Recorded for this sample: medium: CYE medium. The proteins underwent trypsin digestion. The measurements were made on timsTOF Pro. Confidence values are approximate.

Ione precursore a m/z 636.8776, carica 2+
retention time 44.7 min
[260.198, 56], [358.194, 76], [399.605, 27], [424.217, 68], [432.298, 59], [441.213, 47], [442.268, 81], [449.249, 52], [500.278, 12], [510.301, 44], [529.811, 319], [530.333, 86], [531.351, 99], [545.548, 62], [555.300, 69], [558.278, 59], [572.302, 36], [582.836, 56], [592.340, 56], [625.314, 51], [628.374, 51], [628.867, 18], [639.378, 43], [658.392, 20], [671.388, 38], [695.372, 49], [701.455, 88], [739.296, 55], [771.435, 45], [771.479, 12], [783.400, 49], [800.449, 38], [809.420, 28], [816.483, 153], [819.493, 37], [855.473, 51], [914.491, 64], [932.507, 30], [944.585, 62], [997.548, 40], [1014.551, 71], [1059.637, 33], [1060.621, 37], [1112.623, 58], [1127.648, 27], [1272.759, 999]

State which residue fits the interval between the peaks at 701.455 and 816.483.
Measured gap 115.028 versus residue mass 115.027: a match to asparagine (N) with deamidation.

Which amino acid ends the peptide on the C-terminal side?
Lysine, written K.

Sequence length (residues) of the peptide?
Length: 12 residues.

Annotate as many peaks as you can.
260.198 [y2], 529.811 [y10(2+)], 531.351 [y5], 572.302 [b5], 628.374 [parent-NH3(2+)], 701.455 [y7], 816.483 [y8], 914.491 [b9], 944.585 [y9], 1272.759 [parent]

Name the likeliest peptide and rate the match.
* TINKN(deam)GITAVLK [secure, 99%]

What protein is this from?
Large ribosomal subunit protein bL28 (rpmB, A5F9Z1), residues 58 to 69.